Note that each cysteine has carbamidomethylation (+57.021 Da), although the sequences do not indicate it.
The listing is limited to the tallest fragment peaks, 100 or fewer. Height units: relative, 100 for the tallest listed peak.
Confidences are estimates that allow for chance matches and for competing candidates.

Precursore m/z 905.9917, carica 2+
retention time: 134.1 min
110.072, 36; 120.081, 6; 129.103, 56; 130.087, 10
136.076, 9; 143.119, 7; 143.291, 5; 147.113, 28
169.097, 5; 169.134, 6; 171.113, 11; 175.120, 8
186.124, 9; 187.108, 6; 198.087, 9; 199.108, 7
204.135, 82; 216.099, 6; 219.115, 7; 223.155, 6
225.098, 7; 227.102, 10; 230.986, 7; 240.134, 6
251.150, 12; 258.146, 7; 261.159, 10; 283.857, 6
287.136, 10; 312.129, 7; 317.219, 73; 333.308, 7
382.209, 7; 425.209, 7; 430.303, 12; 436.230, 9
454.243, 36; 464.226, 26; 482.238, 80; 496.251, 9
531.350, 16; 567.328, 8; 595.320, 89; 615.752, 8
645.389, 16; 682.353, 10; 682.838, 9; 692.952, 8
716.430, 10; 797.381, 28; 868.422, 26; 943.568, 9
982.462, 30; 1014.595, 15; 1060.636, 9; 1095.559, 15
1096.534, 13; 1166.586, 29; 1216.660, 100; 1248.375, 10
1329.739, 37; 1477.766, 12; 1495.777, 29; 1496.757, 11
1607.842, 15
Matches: {"VASSHISDANLANTIIGK": 0.99}
Molecular formula: C77H131N23O27
Calculated mass: 1809.9585 Da
Mass error: +5.7 ppm
Intensity explained: 80%
Cleavages seen: 15 of 17
Precursor neutral mass: 1809.969 Da
Ions assigned: 110.072: imm(H), 129.103: y_1-H2O, 130.087: y_1-NH3, 143.119: a_2, 147.113: y_1, 171.113: b_2, 186.124: y_2-H2O, 187.108: y_2-NH3, 198.087: int NT-H2O, 204.135: y_2, 216.099: int NT, 223.155: int HI-CO, 225.098: int SH, 240.134: b_3-H2O, 251.150: int HI, 258.146: b_3, 287.136: int ANT, 312.129: int SSH, 317.219: y_3, 430.303: y_4, 454.243: a_5, 464.226: b_5-H2O, 482.238: b_5, 531.350: y_5, 567.328: a_6, 595.320: b_6, 645.389: y_6, 682.353: b_7, 716.430: y_7, 797.381: b_8, 868.422: b_9, 943.568: y_9, 982.462: b_10, 1014.595: y_10, 1166.586: b_12, 1216.660: y_12, 1329.739: y_13, 1607.842: b_16

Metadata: Source species: Homo sapiens. Sample details: strain: HEK293T; material: cells; method: Q Exactive, data-dependent MS/MS. Protein cleavage by trypsin. MS/MS fragmentation: HCD.